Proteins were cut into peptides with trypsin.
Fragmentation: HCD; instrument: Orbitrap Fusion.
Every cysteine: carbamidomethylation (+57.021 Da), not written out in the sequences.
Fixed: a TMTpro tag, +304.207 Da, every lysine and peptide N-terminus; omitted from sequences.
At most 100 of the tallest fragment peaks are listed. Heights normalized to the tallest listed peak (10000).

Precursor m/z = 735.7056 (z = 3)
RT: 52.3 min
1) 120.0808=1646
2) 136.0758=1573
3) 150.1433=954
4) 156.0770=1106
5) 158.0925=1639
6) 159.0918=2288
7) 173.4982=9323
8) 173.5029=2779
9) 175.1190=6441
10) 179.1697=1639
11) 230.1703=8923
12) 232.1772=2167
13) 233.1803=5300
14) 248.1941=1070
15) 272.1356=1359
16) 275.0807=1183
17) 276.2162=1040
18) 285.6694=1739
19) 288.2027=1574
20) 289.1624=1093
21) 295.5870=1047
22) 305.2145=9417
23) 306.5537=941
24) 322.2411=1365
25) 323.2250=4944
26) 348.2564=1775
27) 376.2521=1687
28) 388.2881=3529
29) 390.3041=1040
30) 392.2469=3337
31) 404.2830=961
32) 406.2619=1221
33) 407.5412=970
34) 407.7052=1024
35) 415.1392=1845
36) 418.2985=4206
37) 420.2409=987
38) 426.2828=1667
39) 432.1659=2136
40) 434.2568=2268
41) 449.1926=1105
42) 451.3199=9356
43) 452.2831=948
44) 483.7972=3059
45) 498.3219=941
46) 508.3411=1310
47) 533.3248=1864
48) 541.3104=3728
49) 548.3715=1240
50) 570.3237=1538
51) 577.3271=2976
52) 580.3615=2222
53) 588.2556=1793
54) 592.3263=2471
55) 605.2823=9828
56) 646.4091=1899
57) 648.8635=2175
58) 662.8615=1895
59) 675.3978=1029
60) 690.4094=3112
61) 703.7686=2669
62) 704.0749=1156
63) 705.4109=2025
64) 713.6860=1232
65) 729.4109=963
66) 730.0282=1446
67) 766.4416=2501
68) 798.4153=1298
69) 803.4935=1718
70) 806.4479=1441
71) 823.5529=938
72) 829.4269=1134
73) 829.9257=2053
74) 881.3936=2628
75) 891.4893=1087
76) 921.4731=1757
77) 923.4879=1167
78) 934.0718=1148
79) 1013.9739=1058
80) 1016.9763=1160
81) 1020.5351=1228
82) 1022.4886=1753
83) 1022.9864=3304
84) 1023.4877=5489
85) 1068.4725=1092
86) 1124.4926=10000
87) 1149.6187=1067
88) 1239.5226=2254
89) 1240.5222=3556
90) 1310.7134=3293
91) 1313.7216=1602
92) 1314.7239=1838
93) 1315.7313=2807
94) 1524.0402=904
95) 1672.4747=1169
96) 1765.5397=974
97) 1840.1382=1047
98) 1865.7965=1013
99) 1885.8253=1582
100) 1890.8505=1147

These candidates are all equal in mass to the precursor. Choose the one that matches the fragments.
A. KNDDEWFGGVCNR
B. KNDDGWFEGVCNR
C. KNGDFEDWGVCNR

Option: B; peptide: KNDDGWFEGVCNR. Matching the b and y ions to the spectrum gives 10 for A, 12 for B and 6 for C.

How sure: 0.99
Annotated peaks:
- y9, 1124.4926
- y5, 605.2823
- tag ion, 305.2145
- y1, 175.1190
- b4^2, 541.3104
- b3^2, 483.7972
- y7, 881.3936
- immonium W, 159.0918
- y10, 1239.5226
- y3-NH3, 432.1659
- b9^2 13C, 829.9257
- b6^2, 662.8615
- y5-NH3, 588.2556
- b2^2, 426.2828
- immonium F, 120.0808
- y1-NH3, 158.0925
- parent-NH3^3, 730.0282
- y2-NH3, 272.1356
- b9^2, 829.4269
- y3, 449.1926
- y2, 289.1624